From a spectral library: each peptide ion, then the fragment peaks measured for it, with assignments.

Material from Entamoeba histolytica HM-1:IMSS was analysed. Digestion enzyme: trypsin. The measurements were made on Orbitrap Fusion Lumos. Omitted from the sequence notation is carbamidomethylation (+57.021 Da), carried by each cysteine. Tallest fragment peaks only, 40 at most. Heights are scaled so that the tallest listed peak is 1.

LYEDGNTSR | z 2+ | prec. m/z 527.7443
110.072(0.02)
113.516(0.02)
120.080(0.02)
129.102(0.04)
130.086(0.02)
136.076(0.82) = immonium Y
147.113(0.02)
158.092(0.01) = y1-NH3
175.119(0.09) = y1
180.736(0.01)
187.144(0.02)
244.213(0.04)
249.160(0.66) = a2
262.151(0.03) = y2
265.119(0.05) = internal YE-CO
277.155(0.13) = b2
293.113(0.05) = internal YE
300.203(0.03)
356.772(0.01)
363.199(0.03) = y3
372.653(0.02)
406.198(0.02) = b3
447.258(0.02)
453.192(0.02)
471.201(0.02) = y8 2+
477.240(0.03) = y4
496.282(0.02)
496.776(0.02)
505.286(0.02)
505.789(0.02)
534.263(0.34) = y5
558.265(0.01)
631.282(0.02) = y6-H2O
632.264(0.02) = y6-NH3
649.290(0.39) = y6
708.836(0.01)
760.320(0.13) = y7-H2O
778.331(1.00) = y7
791.420(0.02)
941.395(0.32) = y8
Confidence: 99%